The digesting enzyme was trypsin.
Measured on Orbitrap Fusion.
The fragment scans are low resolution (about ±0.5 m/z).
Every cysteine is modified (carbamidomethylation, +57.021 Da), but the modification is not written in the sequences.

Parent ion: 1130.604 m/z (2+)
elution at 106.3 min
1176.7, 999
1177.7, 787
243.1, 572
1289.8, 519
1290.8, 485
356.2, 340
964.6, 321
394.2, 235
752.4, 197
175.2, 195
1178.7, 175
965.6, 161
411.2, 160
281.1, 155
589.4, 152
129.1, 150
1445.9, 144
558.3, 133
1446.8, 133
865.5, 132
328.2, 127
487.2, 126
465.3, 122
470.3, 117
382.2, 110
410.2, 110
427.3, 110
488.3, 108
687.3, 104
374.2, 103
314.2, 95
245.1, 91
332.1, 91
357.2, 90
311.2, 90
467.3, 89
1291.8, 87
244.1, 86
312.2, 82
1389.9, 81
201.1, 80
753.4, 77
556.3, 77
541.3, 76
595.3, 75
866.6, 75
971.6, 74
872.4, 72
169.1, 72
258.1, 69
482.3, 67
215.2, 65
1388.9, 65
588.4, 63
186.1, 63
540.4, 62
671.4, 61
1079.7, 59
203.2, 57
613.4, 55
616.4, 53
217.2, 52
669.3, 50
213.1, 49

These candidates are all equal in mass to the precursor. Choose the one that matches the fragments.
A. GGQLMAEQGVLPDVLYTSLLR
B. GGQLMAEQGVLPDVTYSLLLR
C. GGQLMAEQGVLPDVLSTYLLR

It is A, GGQLMAEQGVLPDVLYTSLLR. Matched b and y ion counts: 19 for A, 16 for B and 17 for C.

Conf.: 99%
Fragment assignments:
  175.2 y1
  488.3 y4
  589.4 y5
  752.4 y6
  865.5 y7
  964.6 y8
  1079.7 y9
  1176.7 y10
  1289.8 y11
  1388.9 y12
  1445.9 y13
  243.1 b3
  356.2 b4
  487.2 b5
  558.3 b6
  687.3 b7
  872.4 b9
  971.6 b10
  470.3 b5-NH3
  540.4 b6-H2O
  541.3 b6-NH3
  669.3 b7-H2O
  215.2 a3
  328.2 a4
  357.2 b4 13C
  753.4 y6 13C
  866.6 y7 13C
  965.6 y8 13C
  1177.7 y10 13C
  1290.8 y11 13C
  1446.8 y13 13C